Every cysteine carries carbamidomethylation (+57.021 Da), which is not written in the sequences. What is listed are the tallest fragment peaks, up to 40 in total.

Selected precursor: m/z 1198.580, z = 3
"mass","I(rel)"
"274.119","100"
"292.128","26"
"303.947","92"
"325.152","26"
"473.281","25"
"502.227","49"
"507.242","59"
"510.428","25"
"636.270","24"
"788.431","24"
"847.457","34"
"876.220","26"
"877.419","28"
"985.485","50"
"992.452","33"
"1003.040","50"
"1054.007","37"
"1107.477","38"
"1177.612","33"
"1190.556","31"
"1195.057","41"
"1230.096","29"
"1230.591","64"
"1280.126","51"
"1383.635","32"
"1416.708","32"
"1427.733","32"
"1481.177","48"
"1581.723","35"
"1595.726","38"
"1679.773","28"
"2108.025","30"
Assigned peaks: b3-H2O at 274.119, y22++ at 1230.591, y5 at 507.242, y23++ at 1280.126, b5-H2O at 502.227, y26++ at 1481.177, y21++ at 1195.057, y10 at 1107.477, y9 at 992.452, y18 at 2108.025, y14-H2O at 1679.773, y8 at 877.419, b3 at 292.128
Candidate: GSFIDLECIVAGSHPISIQ(deam)WFKDDQEISASDK
Certainty: 45%
Runners-up: GSFIDLECIVAGSHPISIQWFKDDQEISASDK via the M+1 peak [10%]; other [45%]
Measured neutral mass: 3592.718 Da

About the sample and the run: Source species: Mus musculus. Proteolytic enzyme: trypsin. Acquisition details: instrument Q Exactive HF, fragmentation HCD.